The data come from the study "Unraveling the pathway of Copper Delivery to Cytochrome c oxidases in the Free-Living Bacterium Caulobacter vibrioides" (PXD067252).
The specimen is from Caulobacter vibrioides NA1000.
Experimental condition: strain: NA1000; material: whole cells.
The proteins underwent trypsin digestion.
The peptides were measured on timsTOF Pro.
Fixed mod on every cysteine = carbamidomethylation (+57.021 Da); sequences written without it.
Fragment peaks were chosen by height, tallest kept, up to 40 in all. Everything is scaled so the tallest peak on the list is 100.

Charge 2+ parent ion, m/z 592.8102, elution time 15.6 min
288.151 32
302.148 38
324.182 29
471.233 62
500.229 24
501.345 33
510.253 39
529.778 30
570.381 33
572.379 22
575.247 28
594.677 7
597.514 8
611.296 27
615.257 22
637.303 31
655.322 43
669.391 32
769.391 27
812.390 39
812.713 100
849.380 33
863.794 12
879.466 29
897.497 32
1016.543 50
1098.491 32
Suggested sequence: MRPDDVARPK [fairly confident]
Modifications: none
Theoretical neutral mass: 1183.6132 Da
Precursor mass error: -6.2 ppm
Intensity explained: 23%
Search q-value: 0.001
From protein: Transporter, major facilitator superfamily (CCNA_02400, A0A0H3C9P4)
Residues: 1-10
Organism: Caulobacter vibrioides
Order not shown by the fragments: M1-R2, P3-D4, V6-R8, P9-K10
Annotation: b2 at 288.151 | b8++ at 471.233 | b4 at 500.229 | y5 at 570.381 | b5 at 615.257 | y8-H2O at 879.466